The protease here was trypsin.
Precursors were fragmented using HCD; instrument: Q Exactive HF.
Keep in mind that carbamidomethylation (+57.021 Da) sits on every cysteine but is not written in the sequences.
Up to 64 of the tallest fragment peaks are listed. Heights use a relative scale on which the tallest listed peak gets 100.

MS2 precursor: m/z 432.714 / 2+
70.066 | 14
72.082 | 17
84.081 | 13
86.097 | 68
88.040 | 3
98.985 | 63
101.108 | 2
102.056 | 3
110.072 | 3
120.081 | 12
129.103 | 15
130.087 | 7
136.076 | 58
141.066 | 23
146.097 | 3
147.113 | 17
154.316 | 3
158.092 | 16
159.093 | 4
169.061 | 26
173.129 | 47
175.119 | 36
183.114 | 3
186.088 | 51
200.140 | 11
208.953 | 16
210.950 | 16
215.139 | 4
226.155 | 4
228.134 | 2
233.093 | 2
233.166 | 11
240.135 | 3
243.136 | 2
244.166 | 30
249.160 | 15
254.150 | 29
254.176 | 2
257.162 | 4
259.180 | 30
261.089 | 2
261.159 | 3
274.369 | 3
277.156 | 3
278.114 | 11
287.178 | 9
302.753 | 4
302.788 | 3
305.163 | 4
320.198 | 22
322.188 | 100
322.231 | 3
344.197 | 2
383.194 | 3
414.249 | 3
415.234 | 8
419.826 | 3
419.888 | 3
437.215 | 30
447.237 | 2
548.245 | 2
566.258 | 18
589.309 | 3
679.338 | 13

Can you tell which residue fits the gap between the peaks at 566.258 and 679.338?
Taking the difference yields 113.080, in agreement with leucine or isoleucine (L/I), residue mass 113.084.

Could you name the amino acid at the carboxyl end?
The residue is arginine (R).

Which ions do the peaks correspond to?
175.119 y1
322.188 y2
437.215 y3
566.258 y4
679.338 y5
186.088 b2
305.163 y2-NH3
548.245 y4-H2O
169.061 b2-NH3
158.092 a2
86.097 Imm-L/I
88.040 Imm-D
102.056 Imm-E
120.081 Imm-F

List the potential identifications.
ANLEDFR, near certain, 98%

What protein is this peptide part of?
Ubiquinone biosynthesis protein COQ9, mitochondrial (Coq9, Q8MKN0), residues 50 to 56.

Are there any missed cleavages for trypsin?
Count: 0.

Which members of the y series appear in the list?
y1, y2, y3, y4 and y5.